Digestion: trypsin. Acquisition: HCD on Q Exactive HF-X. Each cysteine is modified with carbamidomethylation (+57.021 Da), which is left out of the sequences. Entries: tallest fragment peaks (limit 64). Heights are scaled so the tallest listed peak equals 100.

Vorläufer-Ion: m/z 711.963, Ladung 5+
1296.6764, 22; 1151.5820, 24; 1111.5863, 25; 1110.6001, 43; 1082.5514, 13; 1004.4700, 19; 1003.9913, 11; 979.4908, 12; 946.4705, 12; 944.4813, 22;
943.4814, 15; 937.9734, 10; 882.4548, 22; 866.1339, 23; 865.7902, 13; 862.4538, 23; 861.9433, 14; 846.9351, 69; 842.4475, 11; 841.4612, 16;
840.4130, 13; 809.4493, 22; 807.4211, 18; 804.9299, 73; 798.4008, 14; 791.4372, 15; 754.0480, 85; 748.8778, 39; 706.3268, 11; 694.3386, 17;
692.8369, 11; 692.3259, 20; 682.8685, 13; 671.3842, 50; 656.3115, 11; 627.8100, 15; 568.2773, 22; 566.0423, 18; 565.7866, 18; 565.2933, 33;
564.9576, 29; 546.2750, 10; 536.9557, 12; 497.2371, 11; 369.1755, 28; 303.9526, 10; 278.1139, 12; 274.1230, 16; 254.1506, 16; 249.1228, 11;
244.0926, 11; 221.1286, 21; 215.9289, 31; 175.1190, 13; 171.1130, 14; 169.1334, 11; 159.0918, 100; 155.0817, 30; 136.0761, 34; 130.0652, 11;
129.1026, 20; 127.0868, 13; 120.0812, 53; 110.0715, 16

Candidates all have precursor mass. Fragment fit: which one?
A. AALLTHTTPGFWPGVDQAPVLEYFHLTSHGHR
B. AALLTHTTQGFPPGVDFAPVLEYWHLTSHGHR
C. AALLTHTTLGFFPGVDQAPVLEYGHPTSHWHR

Answer: A

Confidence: very high
Peak assignments: immonium H at 110.0715; immonium F at 120.0812; int. PG-CO at 127.0868; immonium Y at 136.0761; int. PG at 155.0817; immonium W at 159.0918; y1+ at 175.1190; int. DQ at 244.0926; int. PGV at 254.1506; int. PGVD at 369.1755; int. PGVDQ at 497.2371; y9++ at 546.2750; y14+++ at 564.9576; y14+++ iso1 at 565.2933; y10++ at 627.8100; y11++ at 692.3259; y6+ at 694.3386; y12++ at 748.8778; y20+++ at 754.0480; b8-H2O+ at 791.4372; y13++ at 798.4008; y7+ at 807.4211; b8+ at 809.4493; y14++ at 846.9351; y15++ at 882.4548; y16-NH3++ at 937.9734; y8+ at 944.4813; y16++ at 946.4705; y17++ at 1003.9913; b11+ at 1110.6001; b22++ at 1151.5820; b12+ at 1296.6764